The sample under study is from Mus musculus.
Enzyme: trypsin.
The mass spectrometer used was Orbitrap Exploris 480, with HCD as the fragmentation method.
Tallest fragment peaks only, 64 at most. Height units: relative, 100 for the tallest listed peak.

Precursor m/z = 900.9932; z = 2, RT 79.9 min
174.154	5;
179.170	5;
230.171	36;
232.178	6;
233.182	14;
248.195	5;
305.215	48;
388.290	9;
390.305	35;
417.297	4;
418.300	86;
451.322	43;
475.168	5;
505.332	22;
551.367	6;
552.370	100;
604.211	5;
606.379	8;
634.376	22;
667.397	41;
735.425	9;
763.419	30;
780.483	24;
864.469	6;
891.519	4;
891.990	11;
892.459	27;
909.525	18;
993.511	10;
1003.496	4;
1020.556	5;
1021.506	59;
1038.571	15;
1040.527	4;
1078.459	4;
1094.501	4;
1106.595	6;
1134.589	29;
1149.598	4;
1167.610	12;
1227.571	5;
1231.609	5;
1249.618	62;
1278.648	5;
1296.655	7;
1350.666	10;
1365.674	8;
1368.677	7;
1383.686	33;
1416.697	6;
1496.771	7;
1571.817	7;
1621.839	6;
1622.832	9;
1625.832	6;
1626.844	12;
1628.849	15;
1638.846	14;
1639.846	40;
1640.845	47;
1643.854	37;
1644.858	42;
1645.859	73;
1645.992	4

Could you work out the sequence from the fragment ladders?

The precursor at m/z 900.9932, charge 2+, has a neutral mass of 1799.972 Da.

y ladder, read from the C-terminal end, beginning with water plus a proton (19.018):
y1 451.322: +432.304 = K(+304.21)
y2 552.370: +101.048 = T
y3 667.397: +115.027 = D
y4 780.483: +113.086 = L/I
y5 909.525: +129.042 = E
y6 1038.571: +129.046 = E
y7 1167.610: +129.039 = E
y8 1296.655: +129.045 = E
y9 1383.686: +87.031 = S
What remains between the final y ion and the whole peptide (MH+)? 417.29 = L/I with the terminal +304.21

For the b series, read from the N-terminus and start from a proton (1.007):
b1 418.300: +417.293 = L/I with the terminal +304.21
b2 505.332: +87.032 = S
b3 634.376: +129.044 = E
b4 763.419: +129.043 = E
b5 892.459: +129.040 = E
b6 1021.506: +129.047 = E
b7 1134.589: +113.083 = L/I
b8 1249.618: +115.029 = D
b9 1350.666: +101.048 = T
From the last b ion to the whole peptide (MH+ - H2O): 432.30 = K(+304.21)

matched_peptide = (tmtpro)-ISEEEELDTK(tmtpro); calculated_mass = 1799.965 Da. Telling L from I takes more than these masses.

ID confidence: 99%
Identified fragments: 451.322 [y_1]; 552.370 [y_2]; 667.397 [y_3]; 780.483 [y_4]; 909.525 [y_5]; 1038.571 [y_6]; 1167.610 [y_7]; 1296.655 [y_8]; 1383.686 [y_9]; 418.300 [b_1]; 505.332 [b_2]; 634.376 [b_3]; 763.419 [b_4]; 892.459 [b_5]; 1021.506 [b_6]; 1134.589 [b_7]; 1249.618 [b_8]; 1350.666 [b_9]; 891.519 [y_5-H2O]; 1020.556 [y_6-H2O]; 1149.598 [y_7-H2O]; 1278.648 [y_8-H2O]; 1365.674 [y_9-H2O]; 1003.496 [b_6-H2O]; 1231.609 [b_8-H2O]; 390.305 [a_1]; 606.379 [a_3]; 735.425 [a_4]; 864.469 [a_5]; 993.511 [a_6]; 1106.595 [a_7]; 891.990 [precursor-H2O(2+)]; 475.168 [SEEE internal]; 305.215 [intact tag]